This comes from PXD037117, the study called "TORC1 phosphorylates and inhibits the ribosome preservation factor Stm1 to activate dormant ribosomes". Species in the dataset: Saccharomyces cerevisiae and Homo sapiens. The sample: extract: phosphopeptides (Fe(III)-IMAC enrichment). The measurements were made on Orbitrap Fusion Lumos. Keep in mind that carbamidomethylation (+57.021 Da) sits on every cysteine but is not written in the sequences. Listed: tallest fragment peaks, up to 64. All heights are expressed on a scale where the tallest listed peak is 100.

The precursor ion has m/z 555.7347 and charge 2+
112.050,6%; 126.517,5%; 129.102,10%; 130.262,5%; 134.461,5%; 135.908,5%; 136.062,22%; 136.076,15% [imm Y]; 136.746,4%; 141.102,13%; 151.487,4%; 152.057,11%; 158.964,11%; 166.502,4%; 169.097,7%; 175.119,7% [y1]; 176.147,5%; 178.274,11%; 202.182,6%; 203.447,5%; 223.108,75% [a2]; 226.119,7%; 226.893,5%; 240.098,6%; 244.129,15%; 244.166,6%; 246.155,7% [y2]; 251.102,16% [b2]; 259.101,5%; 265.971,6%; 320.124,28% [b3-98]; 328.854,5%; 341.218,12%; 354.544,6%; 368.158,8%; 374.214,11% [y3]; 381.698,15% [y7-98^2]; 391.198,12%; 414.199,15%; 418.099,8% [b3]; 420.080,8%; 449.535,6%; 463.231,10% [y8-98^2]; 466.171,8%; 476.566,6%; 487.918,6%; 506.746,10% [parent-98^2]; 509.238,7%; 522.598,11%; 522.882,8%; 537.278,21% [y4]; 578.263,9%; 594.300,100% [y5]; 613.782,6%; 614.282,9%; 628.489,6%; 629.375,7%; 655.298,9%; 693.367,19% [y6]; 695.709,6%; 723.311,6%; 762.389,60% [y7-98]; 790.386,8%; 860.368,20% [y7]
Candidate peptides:
1. SYS[+79.9663]VGYQAR (almost certain)
Calculated mass: 1109.4543 Da
Share of listed intensity explained: 53%
Precursor neutral mass: 1109.455 Da
Residues whose order the peaks leave open: S1-Y2